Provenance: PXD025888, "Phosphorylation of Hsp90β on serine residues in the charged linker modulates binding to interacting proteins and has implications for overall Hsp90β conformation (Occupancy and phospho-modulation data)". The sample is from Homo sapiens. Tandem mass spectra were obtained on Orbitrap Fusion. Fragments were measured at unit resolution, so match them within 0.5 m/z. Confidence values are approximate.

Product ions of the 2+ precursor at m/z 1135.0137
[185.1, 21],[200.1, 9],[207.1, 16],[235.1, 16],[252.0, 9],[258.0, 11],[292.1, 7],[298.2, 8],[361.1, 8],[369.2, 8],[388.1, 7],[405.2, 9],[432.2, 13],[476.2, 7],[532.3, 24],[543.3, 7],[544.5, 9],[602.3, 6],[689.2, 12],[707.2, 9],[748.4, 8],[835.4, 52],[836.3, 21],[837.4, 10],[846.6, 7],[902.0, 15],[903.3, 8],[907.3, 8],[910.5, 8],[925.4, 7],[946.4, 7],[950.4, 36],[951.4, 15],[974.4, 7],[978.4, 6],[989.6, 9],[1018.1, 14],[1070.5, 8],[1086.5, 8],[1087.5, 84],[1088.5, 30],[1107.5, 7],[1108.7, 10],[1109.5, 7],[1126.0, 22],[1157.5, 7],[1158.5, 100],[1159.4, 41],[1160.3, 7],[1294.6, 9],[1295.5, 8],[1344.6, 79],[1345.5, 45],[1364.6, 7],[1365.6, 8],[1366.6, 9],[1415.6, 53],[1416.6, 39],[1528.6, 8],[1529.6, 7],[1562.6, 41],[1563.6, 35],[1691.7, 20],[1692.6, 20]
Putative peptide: SFGSAQEFAWAHDSSEYAIR(+10) - near certain, 99%
Protein match: Coatomer subunit beta' (COPB2, P35606)
Location: 387-406
Organism: Homo sapiens
Observed mass: 2268.013 Da
Stretches of unproven order: S1-F2, S15-E16
Fragment matches:
185.1  y1
298.2  y2
369.2  y3
532.3  y4
748.4  y6
835.4  y7
950.4  y8
1087.5  y9
1158.5  y10
1344.6  y11
1415.6  y12
1562.6  y13
1691.7  y14
846.6  y14^2
910.5  y15^2
946.4  y16^2
989.6  y17^2
1018.1  y18^2
235.1  b2
292.1  b3
707.2  b7
925.4  b9
361.1  b4-18
432.2  b5-18
689.2  b7-18
907.3  b9-18
207.1  a2
1126.0  parent-18^2
951.4  y8 M+1
1088.5  y9 M+1
1159.4  y10 M+1
1345.5  y11 M+1
1416.6  y12 M+1
1563.6  y13 M+1
1692.6  y14 M+1